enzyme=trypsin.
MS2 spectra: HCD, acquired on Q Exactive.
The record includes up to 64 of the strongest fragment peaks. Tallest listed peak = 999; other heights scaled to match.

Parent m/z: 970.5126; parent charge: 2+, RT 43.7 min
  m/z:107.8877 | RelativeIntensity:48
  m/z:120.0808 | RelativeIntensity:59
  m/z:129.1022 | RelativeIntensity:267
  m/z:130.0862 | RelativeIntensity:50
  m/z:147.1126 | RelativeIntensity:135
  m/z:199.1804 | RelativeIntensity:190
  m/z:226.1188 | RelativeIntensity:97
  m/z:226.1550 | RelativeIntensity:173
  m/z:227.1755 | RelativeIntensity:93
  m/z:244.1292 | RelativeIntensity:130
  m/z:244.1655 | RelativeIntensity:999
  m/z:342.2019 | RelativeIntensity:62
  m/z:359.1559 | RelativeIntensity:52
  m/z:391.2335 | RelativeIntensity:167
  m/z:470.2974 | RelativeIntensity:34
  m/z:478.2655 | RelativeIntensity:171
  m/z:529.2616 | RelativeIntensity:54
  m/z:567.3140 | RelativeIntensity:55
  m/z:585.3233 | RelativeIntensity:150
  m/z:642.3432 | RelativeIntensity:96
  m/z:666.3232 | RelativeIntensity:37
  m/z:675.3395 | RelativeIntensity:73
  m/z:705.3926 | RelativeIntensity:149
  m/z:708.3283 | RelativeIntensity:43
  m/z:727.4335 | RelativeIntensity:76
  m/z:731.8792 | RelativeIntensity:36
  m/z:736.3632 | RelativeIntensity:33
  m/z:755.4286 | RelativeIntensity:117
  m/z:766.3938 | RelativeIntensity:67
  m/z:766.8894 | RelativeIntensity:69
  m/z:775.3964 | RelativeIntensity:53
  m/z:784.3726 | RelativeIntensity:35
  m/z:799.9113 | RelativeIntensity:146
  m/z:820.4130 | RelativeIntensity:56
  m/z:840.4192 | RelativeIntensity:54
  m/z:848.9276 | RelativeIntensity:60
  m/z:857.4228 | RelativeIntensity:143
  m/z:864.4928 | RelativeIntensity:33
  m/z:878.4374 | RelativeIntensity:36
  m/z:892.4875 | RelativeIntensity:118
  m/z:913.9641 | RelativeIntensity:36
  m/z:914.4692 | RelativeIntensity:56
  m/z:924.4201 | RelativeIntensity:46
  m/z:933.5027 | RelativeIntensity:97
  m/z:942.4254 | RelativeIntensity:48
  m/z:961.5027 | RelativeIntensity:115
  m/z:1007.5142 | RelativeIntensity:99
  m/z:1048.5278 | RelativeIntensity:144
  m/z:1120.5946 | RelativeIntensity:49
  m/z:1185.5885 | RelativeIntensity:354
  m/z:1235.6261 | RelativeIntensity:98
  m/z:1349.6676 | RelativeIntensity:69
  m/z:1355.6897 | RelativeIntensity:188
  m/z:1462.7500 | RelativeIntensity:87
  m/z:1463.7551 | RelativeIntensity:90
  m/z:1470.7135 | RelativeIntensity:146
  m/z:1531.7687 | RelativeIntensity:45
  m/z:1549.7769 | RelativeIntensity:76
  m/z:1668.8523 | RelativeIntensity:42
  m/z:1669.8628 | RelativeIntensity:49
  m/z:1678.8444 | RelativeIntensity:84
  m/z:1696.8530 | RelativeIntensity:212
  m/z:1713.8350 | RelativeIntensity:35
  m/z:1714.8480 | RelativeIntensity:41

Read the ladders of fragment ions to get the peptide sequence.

Precursor at m/z 970.5126 and 2+, hence neutral mass 1939.011 Da.

y series, read from the C-terminus, starting from water plus a proton (19.018):
y1 147.1126: +128.0948 = K
y2 244.1655: +97.0529 = P
y3 391.2335: +147.0680 = F
y4 478.2655: +87.0320 = S
y6 705.3926: +227.1271 = a gap that could be A + R, or L/I + N, or Q + V
y7 820.4130: +115.0204 = D
y8 933.5027: +113.0897 = L/I
y9 1048.5278: +115.0251 = D
y10 1185.5885: +137.0607 = H
y12 1355.6897: +170.1012 = a gap that could be A + V, or G + L/I
y13 1470.7135: +115.0238 = tentatively D
y15 1713.8350: +243.1215 = a gap that could be D + K, or R + S
What is left from the last y ion to MH+: 226.18 = tentatively L/I + L/I

b ladder from the N-terminus, baseline proton = 1.007:
b2 227.1755: +226.1682 = tentatively L/I + L/I
b3 342.2019: +115.0264 = D
b4 470.2974: +128.0955 = K
b5 585.3233: +115.0259 = tentatively D
b6 642.3432: +57.0199 = G
b7 755.4286: +113.0854 = L/I
b8 892.4875: +137.0589 = H
b9 1007.5142: +115.0267 = D
b10 1120.5946: +113.0804 = L/I
b11 1235.6261: +115.0315 = D
b12 1349.6676: +114.0415 = N
b13 1462.7500: +113.0824 = L/I
b14 1549.7769: +87.0269 = S
b15 1696.8530: +147.0761 = F
Step from the final b ion to the whole peptide (MH+ - H2O): 225.15 = a gap that could be K + P

Partial sequence: [226.1682 Da]DK[115.0259 Da]GLHDLDNLSFPK. Leu and Ile weigh the same, so both are written L.

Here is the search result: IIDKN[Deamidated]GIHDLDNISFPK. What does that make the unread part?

- II: calculated 226.168, observed 226.1682
- N[Deamidated]: calculated 115.027, observed 115.0259
Peptide mass: 1939.005 Da (calculated).

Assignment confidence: secure, 99%
Fragment ions: y2 at 244.17, y10 at 1185.59, y1-H2O at 129.10, b15 at 1696.85, a2 at 199.18, y12 at 1355.69, y2-H2O at 226.16, y4 at 478.27, y3 at 391.23, b5 at 585.32, y6 at 705.39, y14^2+ at 799.91, y13 at 1470.71, y9 at 1048.53, y15^2+ at 857.42, y1 at 147.11, internal DK at 244.13, b8 at 892.49, b7 at 755.43, parent-H2O^2+ at 961.50, b9 at 1007.51, b11 at 1235.63, y8 at 933.50, b6 at 642.34, b2 at 227.18, b13 isotope at 1463.76, b13 at 1462.75, b15-H2O at 1678.84, b14 at 1549.78, a7 at 727.43, b12^2+ at 675.34, b14-NH3^2+ at 766.89, b12 at 1349.67, b14-H2O^2+ at 766.39, b3 at 342.20, b15^2+ at 848.93, Imm-F at 120.08, y16^2+ isotope at 914.47, y7 at 820.41, b5-H2O at 567.31, b15-NH3^2+ at 840.42, b14^2+ at 775.40, internal DKN[Deamidated] at 359.16, y1-NH3 at 130.09, b10 at 1120.59, a15 isotope at 1669.86, b14-H2O at 1531.77, a15 at 1668.85, y15 isotope at 1714.85, y16^2+ at 913.96, b13^2+ at 731.88, y15 at 1713.84, b4 at 470.30, a8 at 864.49